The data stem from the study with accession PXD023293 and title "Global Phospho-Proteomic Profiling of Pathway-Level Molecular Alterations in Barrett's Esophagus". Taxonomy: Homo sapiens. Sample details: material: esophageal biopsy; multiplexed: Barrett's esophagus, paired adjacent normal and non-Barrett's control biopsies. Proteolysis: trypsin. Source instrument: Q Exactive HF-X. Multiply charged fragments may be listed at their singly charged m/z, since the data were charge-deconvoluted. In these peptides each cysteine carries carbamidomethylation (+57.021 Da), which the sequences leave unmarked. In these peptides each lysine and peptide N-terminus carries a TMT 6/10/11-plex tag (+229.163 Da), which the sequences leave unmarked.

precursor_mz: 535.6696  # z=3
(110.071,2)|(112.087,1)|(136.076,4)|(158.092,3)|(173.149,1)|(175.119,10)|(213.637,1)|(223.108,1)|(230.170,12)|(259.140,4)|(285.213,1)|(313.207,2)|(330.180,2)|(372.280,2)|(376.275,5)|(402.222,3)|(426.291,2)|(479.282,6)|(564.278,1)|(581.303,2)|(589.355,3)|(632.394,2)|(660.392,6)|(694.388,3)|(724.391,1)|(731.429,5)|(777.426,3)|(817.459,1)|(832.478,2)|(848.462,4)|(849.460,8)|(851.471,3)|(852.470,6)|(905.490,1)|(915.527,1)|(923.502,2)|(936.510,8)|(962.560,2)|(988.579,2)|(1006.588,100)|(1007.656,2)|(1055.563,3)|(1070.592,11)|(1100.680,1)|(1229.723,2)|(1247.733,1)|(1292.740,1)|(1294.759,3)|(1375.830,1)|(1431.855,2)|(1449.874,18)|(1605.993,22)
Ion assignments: 230.170: whole tag, 376.275: y1, 848.462: y6, 777.426: y5, 1229.723: b8, 905.490: y7, 1100.680: b7
Sequence: LKGAGTNEK (confidence 0.85); alternatively other (confidence 0.15)
Modifications: only the fixed ones; Chemical formula: C62[13C]12H128N15[15N]3O20; Monoisotopic mass: 1603.9866 Da; Intensity explained: 10%; Cleavages seen: 5 of 8; Source protein: Annexin A5 (ANXA5, P08758); Location: 100-108; Organism: Homo sapiens